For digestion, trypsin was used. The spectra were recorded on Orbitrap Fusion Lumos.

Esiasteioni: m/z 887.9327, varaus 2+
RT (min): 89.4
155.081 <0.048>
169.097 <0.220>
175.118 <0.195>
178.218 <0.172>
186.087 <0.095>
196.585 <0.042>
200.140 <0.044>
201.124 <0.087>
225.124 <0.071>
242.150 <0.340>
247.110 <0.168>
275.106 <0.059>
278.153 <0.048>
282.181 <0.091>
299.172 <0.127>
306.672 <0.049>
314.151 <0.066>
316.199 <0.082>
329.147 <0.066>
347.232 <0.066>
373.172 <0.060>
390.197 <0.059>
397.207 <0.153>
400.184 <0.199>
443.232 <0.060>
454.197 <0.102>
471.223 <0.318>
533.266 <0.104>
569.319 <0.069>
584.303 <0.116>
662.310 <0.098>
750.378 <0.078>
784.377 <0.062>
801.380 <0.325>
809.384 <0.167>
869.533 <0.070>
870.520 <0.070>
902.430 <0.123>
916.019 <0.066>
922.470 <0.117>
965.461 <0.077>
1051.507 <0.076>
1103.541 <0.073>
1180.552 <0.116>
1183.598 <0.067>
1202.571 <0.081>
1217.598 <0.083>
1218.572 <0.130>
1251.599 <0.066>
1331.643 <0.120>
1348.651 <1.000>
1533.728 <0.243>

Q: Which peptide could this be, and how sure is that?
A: LQGQPAEEIFESVGDR [99%]

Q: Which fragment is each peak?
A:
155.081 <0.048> ?
169.097 <0.220> int PA
175.118 <0.195> y1
178.218 <0.172> ?
186.087 <0.095> int QG
196.585 <0.042> ?
200.140 <0.044> ?
201.124 <0.087> ?
225.124 <0.071> b2-NH3
242.150 <0.340> b2
247.110 <0.168> ?
275.106 <0.059> ?
278.153 <0.048> ?
282.181 <0.091> ?
299.172 <0.127> b3
306.672 <0.049> ?
314.151 <0.066> ?
316.199 <0.082> ?
329.147 <0.066> ?
347.232 <0.066> ?
373.172 <0.060> int ESVG
390.197 <0.059> ?
397.207 <0.153> ?
400.184 <0.199> ?
443.232 <0.060> ?
454.197 <0.102> ?
471.223 <0.318> ?
533.266 <0.104> y5
569.319 <0.069> ?
584.303 <0.116> ?
662.310 <0.098> y6
750.378 <0.078> ?
784.377 <0.062> ?
801.380 <0.325> ?
809.384 <0.167> y7
869.533 <0.070> ?
870.520 <0.070> ?
902.430 <0.123> ?
916.019 <0.066> ?
922.470 <0.117> y8
965.461 <0.077> ?
1051.507 <0.076> y9
1103.541 <0.073> ?
1180.552 <0.116> y10
1183.598 <0.067> ?
1202.571 <0.081> ?
1217.598 <0.083> ?
1218.572 <0.130> ?
1251.599 <0.066> y11
1331.643 <0.120> ?
1348.651 <1.000> y12
1533.728 <0.243> y14